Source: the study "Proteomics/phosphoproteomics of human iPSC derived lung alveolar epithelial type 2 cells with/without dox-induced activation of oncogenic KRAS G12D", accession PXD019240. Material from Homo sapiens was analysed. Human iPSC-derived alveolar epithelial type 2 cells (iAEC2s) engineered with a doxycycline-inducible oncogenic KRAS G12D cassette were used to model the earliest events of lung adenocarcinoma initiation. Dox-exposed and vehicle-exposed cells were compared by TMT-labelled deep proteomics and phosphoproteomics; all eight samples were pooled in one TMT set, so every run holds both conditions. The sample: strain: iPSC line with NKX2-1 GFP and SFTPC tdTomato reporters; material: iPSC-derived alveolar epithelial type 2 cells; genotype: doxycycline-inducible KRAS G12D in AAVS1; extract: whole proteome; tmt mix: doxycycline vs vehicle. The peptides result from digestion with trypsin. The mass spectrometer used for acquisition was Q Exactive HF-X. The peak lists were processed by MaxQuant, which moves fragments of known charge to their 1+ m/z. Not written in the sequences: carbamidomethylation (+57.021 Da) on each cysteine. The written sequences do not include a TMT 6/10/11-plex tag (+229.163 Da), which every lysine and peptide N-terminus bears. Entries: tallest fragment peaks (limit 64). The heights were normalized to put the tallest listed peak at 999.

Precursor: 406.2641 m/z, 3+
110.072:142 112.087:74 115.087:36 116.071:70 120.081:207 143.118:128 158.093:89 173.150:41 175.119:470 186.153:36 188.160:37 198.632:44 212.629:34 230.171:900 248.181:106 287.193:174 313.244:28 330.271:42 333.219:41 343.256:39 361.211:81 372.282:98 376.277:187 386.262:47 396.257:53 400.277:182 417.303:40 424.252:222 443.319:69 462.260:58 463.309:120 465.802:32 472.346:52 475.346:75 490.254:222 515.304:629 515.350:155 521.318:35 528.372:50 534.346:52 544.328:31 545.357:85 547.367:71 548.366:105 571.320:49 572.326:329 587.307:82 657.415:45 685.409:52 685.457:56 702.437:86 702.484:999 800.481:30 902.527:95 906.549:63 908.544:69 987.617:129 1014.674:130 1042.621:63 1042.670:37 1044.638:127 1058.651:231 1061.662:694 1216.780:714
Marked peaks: y1 at 175.119, y4 at 702.484, y6++ at 465.802, b1 at 287.193, b2 at 400.277, b3 at 515.304, b4 at 572.326, b5 at 685.409, b6 at 1042.670, y1-NH3 at 158.093, y2-NH3 at 515.350, y4-NH3 at 685.457, y5-NH3 at 800.481, a2 at 372.282, a4 at 544.328, a5 at 657.415, a6 at 1014.674, parent at 1216.780, int. GLK at 528.372, Imm-R-NH3 at 112.087, intact tag at 230.171
Ranking: {"GLDGLKR": 0.98}
PTMs: only the fixed ones; Molecular formula: C48[13C]8H99N13[15N]2O14; Bond coverage: 6 of 6; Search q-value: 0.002; Measured neutral mass: 1215.770 Da